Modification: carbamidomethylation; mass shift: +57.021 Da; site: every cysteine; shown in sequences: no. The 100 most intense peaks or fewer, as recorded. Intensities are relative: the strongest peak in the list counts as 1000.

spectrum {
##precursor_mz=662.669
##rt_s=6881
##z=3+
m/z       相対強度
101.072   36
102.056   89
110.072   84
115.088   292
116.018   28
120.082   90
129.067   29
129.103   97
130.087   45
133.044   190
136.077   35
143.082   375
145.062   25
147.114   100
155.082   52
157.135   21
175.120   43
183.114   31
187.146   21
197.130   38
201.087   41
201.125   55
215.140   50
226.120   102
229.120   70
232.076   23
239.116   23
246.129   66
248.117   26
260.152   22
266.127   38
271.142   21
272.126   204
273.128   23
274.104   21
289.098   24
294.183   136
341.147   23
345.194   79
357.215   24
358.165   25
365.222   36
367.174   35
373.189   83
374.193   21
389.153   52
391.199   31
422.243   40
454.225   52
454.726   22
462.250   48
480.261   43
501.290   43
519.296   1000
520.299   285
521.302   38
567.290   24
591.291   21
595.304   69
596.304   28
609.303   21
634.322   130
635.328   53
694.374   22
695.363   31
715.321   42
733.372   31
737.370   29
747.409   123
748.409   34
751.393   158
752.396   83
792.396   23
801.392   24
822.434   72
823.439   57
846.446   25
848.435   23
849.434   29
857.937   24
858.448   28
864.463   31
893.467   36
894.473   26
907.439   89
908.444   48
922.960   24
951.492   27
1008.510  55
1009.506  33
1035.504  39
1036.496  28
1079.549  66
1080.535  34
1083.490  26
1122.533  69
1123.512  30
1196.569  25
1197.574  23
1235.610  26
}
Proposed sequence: AAQ[+0.9840]IGAHTLSGACLDPGAFK
How sure: near certain
Elemental formula: C86H136N24O28S; Calculated mass: 1984.9677 Da; Precursor neutral mass: 1984.985 Da; Residues the ladder does not order: G5-A6, H7-T8
Explained peaks: y5 (519.296) | b2 (143.082) | a2 (115.088) | y5 M+1 (520.299) | b3 (272.126) | imm C(cam) (133.044) | y2 (294.183) | y6 (634.322) | y7 (747.409) | int(PGA) (226.120) | y1 (147.114) | y1-H2O (129.103) | imm F (120.082) | y8 (907.439) | imm H (110.072) | int(PGAF) (373.189) | int(LD) (229.120) | y11 (1122.533) | b12 (1079.549) | b11 (1008.510) | int(LS) (201.125) | y6 M+1 (635.328) | int(PG) (155.082) | y8++ (454.225) | int(CLD) (389.153) | int(TL) (215.140) | y8 M+1 (908.444) | y1-NH3 (130.087) | int(AQ[+0.9840]) (201.087) | y4 (422.243) | y10 (1035.504) | y5 M+2 (521.302) | int(TL-H2O) (197.130) | int(GAH) (266.127) | int(GA-CO) (101.072) | y3 (365.222) | int(GAHT) (367.174) | y7 M+1 (748.409) | b11 M+1 (1009.506) | b8-H2O (733.372) | y3++ (183.114) | b9 (864.463) | y14++ (737.370) | int(GA) (129.067) | y17-NH3++ (849.434) | b10 (951.492) | y12 (1235.610) | b9-H2O (846.446) | int(SG) (145.062) | y16++ (801.392) | y17++ (857.937) | int(GAC) (289.098) | int(DPGA) (341.147) | b3 M+1 (273.128) | y16-H2O++ (792.396) | int(AC) (232.076) | int(HT) (239.116) | y8++ M+1 (454.726) | y5++ (260.152) | y12-H2O++ (609.303) | int(PGAF) M+1 (374.193) | int(TL-CO) (187.146)

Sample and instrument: The sample was prepared from Homo sapiens. For digestion, trypsin was used. Fragmentation type: HCD.